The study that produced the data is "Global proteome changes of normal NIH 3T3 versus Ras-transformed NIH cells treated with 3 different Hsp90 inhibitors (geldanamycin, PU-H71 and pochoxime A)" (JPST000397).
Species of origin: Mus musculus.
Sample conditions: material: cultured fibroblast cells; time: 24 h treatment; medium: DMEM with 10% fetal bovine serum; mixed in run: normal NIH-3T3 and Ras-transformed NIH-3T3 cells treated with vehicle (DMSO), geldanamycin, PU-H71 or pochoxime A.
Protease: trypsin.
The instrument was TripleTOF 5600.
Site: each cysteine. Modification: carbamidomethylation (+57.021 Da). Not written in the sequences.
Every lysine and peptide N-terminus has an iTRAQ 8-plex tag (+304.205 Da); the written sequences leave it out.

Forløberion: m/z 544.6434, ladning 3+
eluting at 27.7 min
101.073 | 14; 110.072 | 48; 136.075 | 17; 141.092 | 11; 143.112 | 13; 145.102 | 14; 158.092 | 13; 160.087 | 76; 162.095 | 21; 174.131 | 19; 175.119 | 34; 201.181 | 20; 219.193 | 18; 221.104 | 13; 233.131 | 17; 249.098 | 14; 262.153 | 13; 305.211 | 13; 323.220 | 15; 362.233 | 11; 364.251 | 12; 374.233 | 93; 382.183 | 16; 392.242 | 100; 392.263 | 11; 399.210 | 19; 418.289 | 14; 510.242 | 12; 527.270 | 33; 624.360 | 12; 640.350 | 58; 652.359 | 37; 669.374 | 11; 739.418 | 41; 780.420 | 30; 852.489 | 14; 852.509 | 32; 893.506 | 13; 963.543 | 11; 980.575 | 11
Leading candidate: SPYQLVLQHSR (high)
Formula: C66[13C]7H118N21[15N]O20
Calculated mass: 1630.9098 Da
Precursor mass error: -0.9 ppm
Intensity explained: 58%
From protein: Transforming growth factor-beta-induced protein ig-h3 (Tgfbi, P82198)
Position in protein: 28-38
Organism: Mus musculus
Precursor neutral mass: 1630.908 Da
Stretches of unproven order: P2-Y3
Fragment annotation: 392.242: b1 | 640.350: y5 | 110.072: Imm-H | 739.418: y6 | 652.359: b3 | 175.119: y1 | 527.270: y4 | 852.509: y7 | 780.420: b4 | 399.210: y3 | 136.075: Imm-Y | 382.183: y3-NH3 | 158.092: y1-NH3 | 893.506: b5 | 305.211: cleaved tag | 262.153: y2 | 624.360: a3 | 364.251: a1 | 510.242: y4-NH3 | 980.575: y8 | 963.543: y8-NH3